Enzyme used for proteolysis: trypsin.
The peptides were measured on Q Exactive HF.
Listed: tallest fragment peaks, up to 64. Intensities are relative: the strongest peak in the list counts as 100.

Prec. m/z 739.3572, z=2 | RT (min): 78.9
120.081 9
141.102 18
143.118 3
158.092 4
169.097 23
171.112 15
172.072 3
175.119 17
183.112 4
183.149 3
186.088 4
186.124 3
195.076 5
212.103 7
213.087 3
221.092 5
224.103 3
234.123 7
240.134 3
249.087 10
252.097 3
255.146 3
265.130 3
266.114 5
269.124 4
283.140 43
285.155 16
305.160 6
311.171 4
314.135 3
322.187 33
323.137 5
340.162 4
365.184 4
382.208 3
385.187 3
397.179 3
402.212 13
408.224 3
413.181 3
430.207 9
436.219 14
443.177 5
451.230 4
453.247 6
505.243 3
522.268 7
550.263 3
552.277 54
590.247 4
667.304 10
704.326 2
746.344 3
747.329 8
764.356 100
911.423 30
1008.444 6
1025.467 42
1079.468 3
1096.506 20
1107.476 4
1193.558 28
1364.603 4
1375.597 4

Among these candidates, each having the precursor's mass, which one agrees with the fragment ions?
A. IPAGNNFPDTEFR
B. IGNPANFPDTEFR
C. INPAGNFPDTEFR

(B)
Counting the matched b and y ions gives 10 for A, 14 for B and 10 for C.

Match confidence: near certain, 99%
Fragment annotation: 175.119 = y1, 322.187 = y2, 451.230 = y3, 552.277 = y4, 667.304 = y5, 764.356 = y6, 911.423 = y7, 1025.467 = y8, 1096.506 = y9, 1193.558 = y10, 171.112 = b2, 285.155 = b3, 382.208 = b4, 453.247 = b5, 158.092 = y1-17, 305.160 = y2-17, 746.344 = y6-18, 747.329 = y6-17, 1008.444 = y8-17, 365.184 = b4-17, 436.219 = b5-17, 550.263 = b6-17, 143.118 = a2, 141.102 = internal-PA-28, 169.097 = internal-PA, 172.072 = internal-GN, 186.088 = internal-AN, 212.103 = internal-NP, 213.087 = internal-PD, 269.124 = internal-GNP, 283.140 = internal-NPA, 314.135 = internal-PDT, 340.162 = internal-GNPA, 430.207 = internal-PANF, 443.177 = internal-PDTE, 590.247 = internal-PDTEF, 120.081 = Imm-F